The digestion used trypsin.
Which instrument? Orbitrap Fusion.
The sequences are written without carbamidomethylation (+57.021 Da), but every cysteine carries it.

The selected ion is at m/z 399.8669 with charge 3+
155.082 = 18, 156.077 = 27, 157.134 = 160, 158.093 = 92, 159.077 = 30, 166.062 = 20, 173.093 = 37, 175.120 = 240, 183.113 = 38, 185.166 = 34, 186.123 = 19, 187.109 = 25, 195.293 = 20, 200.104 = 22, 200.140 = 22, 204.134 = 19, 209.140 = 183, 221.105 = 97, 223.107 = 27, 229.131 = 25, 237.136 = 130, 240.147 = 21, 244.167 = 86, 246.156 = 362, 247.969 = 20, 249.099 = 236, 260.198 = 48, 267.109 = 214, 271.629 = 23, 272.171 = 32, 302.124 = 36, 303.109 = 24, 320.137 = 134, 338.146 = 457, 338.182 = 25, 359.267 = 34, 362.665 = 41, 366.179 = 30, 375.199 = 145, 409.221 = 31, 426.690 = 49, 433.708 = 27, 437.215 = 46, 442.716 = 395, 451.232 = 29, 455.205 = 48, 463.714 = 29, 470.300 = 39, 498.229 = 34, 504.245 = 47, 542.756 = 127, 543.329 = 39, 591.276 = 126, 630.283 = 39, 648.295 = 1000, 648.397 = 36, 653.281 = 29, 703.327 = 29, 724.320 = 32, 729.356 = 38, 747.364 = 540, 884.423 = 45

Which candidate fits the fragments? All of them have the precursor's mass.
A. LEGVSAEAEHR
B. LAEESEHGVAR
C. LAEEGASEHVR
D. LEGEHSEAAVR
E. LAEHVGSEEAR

E

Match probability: 0.99
Identified fragments: 648.30 [y6] | 747.36 [y7] | 338.15 [int(AEH)] | 442.72 [y8 2+] | 246.16 [y2] | 175.12 [y1] | 249.10 [int(EH-H2O)] | 267.11 [int(EH)] | 209.14 [int(HV-CO)] | 157.13 [a2] | 375.20 [y3] | 320.14 [int(AEH-H2O)] | 237.14 [int(HV)] | 542.76 [y10 2+] | 591.28 [y5] | 158.09 [y1-NH3] | 504.25 [y4] | 437.22 [int(AEHV)] | 884.42 [y8] | 630.28 [y6-H2O] | 729.36 [y7-H2O] | 498.23 [y9-H2O 2+] | 366.18 [int(EHV)] | 451.23 [b4] | 433.71 [y8-H2O 2+] | 229.13 [y2-NH3]